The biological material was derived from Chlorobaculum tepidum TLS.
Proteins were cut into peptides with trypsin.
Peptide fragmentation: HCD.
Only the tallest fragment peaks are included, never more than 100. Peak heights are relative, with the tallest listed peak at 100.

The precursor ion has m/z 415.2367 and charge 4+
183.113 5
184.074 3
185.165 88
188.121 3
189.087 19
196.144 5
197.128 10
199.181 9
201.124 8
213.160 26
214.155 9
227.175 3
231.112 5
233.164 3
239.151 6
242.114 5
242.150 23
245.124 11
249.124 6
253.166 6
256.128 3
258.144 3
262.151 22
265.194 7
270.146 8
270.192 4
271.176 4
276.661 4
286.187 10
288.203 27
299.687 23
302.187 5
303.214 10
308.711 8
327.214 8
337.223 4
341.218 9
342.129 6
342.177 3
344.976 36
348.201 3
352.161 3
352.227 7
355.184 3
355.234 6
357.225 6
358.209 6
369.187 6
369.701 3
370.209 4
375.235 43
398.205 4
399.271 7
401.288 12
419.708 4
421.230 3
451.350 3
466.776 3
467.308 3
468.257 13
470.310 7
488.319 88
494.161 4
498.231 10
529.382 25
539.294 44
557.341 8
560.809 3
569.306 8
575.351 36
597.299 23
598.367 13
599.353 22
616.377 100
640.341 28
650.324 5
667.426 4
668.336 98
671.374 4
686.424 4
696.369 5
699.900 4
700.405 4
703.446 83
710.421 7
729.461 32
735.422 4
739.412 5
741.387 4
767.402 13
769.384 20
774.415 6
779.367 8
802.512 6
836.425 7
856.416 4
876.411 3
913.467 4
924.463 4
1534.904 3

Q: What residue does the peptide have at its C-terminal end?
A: It is lysine (K).

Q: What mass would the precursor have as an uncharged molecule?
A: Neutral mass = 4 × (m/z − 1.00728) = 1656.918 Da.

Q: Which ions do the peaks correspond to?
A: 189.087 = b2 | 242.114 = b3-H2O | 265.194 = y4²⁺ | 286.187 = y2-NH3 | 303.214 = y2 | 308.711 = y5²⁺ | 352.227 = y6²⁺ | 355.184 = b7-H2O²⁺ | 399.271 = y3-NH3 | 419.708 = b8-H2O²⁺ | 529.382 = y4 | 686.424 = y6-NH3 | 699.900 = y12²⁺ | 700.405 = y12²⁺ iso1 | 703.446 = y6 | 735.422 = y13²⁺ | 802.512 = y7 | 856.416 = b8

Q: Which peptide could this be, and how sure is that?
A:
- STAVRPDEVSSILRK - 99%
Probable co-eluting peptide: VLQILSR, charge 2, m/z 414.77; its peaks: 213.160 = b2 | 262.151 = y2 | 341.218 = b3 | 375.235 = y3 | 488.319 = y4 | 616.377 = y5 | 729.461 = y6